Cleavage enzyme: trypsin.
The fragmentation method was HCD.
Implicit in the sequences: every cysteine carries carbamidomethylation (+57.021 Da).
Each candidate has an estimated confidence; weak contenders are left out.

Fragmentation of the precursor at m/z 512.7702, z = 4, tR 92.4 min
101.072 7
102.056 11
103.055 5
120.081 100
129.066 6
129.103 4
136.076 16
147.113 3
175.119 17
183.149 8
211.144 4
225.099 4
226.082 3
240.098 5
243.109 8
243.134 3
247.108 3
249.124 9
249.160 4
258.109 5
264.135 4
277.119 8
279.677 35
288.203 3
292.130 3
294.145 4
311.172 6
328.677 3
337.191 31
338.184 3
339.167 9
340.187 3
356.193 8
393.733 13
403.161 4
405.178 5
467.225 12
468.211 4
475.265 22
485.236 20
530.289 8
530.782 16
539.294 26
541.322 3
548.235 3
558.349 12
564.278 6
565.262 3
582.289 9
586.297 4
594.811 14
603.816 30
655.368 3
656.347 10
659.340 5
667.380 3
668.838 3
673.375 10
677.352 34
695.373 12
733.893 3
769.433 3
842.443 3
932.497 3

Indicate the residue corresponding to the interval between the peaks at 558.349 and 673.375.
The step is 115.026; asparagine (N) with deamidation has residue mass 115.027 and matches it.

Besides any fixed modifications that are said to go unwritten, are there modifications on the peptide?
Yes, it has deamidation on N12.

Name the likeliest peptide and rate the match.
QNLEPLFEQYIN[Deamidated]NLRR, 0.99

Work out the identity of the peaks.
y1+ 175.119, y4+ 558.349, y4++ 279.677, y5+ 673.375, y5++ 337.191, y6++ 393.733, y7++ 475.265, y8++ 539.294, y9++ 603.816, y10++ 677.352, y11++ 733.893, b2+ 243.109, b3+ 356.193, b4+ 485.236, b5+ 582.289, b6+ 695.373, b7+ 842.443, y4-NH3+ 541.322, y5-NH3+ 656.347, y5-NH3++ 328.677, y6-NH3+ 769.433, y7-NH3+ 932.497, y8-NH3++ 530.782, y9-H2O++ 594.811, y10-NH3++ 668.838, b2-H2O+ 225.099, b2-NH3+ 226.082, b3-H2O+ 338.184, b3-NH3+ 339.167, b4-H2O+ 467.225, b4-NH3+ 468.211, b5-H2O+ 564.278, b5-NH3+ 565.262, a1+ 101.072, a6+ 667.380, internal PL-CO 183.149, internal PL 211.144, internal EQ-H2O 240.098, internal LE 243.134, internal FE-CO 249.124, internal EQ 258.109, internal QY-CO 264.135, internal FE 277.119, internal QY 292.130, internal LEP 340.187, internal FEQ 405.178, E immonium 102.056, F immonium 120.081, Y immonium 136.076

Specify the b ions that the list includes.
b2, b3, b4, b5, b6 and b7.

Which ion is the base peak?
The ion F immonium accounts for m/z 120.081: the immonium ion of phenylalanine.

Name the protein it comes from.
Keratin, type II cytoskeletal 5 (KRT5, P13647), residues 213 to 228; the same sequence is also encoded elsewhere (other genes: 3).

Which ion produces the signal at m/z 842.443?
Ion b7+ is the peak at m/z 842.443: the first 7 residues (QNLEPLF), charge 1+.